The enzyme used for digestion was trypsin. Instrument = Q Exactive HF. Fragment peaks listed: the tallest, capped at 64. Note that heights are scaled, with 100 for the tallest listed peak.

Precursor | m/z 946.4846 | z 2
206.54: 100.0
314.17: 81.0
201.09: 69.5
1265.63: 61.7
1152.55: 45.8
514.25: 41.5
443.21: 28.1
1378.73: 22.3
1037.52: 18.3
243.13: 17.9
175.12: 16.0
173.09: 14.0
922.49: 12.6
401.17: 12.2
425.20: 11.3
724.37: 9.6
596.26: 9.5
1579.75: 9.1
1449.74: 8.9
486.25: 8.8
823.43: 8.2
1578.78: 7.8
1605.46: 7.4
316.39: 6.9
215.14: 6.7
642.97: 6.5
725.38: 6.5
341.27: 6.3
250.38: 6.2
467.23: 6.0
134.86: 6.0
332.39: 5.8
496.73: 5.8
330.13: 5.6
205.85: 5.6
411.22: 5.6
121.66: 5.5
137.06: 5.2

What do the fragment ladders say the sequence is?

With a charge of 2+, the precursor at m/z 946.4846 amounts to 1890.955 Da as a neutral molecule.

With water plus a proton (19.018) as the starting point, the y ladder from the C-terminus reads:
y1 175.12: +156.10 = R
y3 467.23: +292.11 = a gap that could be E + Y
y4 596.26: +129.03 = E
y5 724.37: +128.11 = K
y6 823.43: +99.06 = V
y7 922.49: +99.06 = V
y8 1037.52: +115.03 = D
y9 1152.55: +115.03 = D
y10 1265.63: +113.08 = L/I
y11 1378.73: +113.10 = L/I
Remainder from the last y ion to MH+: 513.23 = a gap of unknown composition

Here is the b series, read from the N-terminus and starting from a proton (1.007):
b2 201.09: +200.08 = a gap that could be A + E
b3 314.17: +113.08 = L/I
b4 443.21: +129.04 = E
b5 514.25: +71.04 = A

So far the sequence reads (200.08 Da)LEALLDDVVKE(292.11 Da)R, with masses in place of the unread parts. L is written for L/I.

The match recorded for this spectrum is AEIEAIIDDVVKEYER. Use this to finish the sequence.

The gap of 200.08 is AE, calculated 200.080.
The gap of 292.11 is YE, calculated 292.106.
Calculated mass 1890.957 Da; observed 1890.955 Da.

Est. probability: 99%
Peak identities:
* 173.09 = a2
* 175.12 = y1
* 201.09 = b2
* 215.14 = internal EI-CO
* 243.13 = internal EI
* 314.17 = b3
* 330.13 = internal DDV
* 425.20 = b4-H2O
* 443.21 = b4
* 467.23 = y3
* 486.25 = a5
* 514.25 = b5
* 596.26 = y4
* 724.37 = y5
* 725.38 = y12^2+
* 823.43 = y6
* 922.49 = y7
* 1037.52 = y8
* 1152.55 = y9
* 1265.63 = y10
* 1378.73 = y11
* 1449.74 = y12
* 1578.78 = y13